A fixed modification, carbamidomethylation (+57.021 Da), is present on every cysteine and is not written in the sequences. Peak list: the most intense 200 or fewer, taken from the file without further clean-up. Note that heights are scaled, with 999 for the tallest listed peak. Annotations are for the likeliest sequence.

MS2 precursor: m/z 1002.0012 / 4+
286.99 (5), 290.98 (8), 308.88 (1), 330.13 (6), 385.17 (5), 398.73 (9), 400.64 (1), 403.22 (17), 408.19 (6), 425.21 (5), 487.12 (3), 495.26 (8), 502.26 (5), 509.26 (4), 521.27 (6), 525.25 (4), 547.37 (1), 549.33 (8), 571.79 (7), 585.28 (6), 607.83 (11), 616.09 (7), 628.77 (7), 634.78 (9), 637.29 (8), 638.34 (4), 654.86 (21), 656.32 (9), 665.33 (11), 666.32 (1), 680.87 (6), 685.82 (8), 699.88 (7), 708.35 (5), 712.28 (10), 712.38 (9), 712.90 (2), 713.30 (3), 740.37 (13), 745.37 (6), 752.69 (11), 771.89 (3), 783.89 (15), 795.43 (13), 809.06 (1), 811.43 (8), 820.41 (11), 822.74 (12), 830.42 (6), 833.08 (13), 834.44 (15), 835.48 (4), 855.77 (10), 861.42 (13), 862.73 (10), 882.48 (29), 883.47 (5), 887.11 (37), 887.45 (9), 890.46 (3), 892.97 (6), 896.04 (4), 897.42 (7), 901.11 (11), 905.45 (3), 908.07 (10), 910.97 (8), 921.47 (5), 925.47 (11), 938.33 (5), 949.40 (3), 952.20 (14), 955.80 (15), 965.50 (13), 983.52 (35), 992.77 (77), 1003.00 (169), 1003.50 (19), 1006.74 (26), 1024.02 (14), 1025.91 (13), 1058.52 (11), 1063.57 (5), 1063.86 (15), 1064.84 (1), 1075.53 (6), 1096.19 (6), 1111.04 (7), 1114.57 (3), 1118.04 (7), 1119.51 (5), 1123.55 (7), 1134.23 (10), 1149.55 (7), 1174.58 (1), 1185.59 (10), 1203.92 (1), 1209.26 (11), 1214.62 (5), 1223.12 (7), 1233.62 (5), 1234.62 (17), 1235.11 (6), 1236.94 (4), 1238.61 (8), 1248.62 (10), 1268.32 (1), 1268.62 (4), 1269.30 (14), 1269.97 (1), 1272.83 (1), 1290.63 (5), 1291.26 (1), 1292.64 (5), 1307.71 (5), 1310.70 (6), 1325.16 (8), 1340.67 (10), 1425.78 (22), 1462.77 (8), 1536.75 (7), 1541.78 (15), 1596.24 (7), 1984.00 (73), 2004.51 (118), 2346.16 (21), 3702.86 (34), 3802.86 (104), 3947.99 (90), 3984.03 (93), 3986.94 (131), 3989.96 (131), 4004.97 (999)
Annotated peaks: 795.43 (y7); 882.48 (y8); 983.52 (y9); 1307.71 (y12); 910.97 (y18++); 2346.16 (y22); 1290.63 (y24++); 1114.57 (y32+++); 3802.86 (y36); 1268.32 (y36+++); 403.22 (b4); 834.44 (b8); 1425.78 (b14); 830.42 (b16++); 1292.64 (b25++); 965.50 (y9-H2O); 1541.78 (y29-H2O++); 1119.51 (b21-H2O++); 4004.97 (precursor)
Candidate: TTVTNFGLAHVANVDPFYNTALAGSNPNLTSPLSFGFK, carrying a sodium ion in place of a proton (+21.982 Da) at an undetermined site
Certainty: 40%
Measured neutral mass: 4003.976 Da

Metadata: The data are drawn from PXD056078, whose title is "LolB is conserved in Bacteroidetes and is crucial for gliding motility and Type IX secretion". This sample is of Flavobacterium johnsoniae origin. Peptides were produced with trypsin as the protease. Data acquired on timsTOF Pro.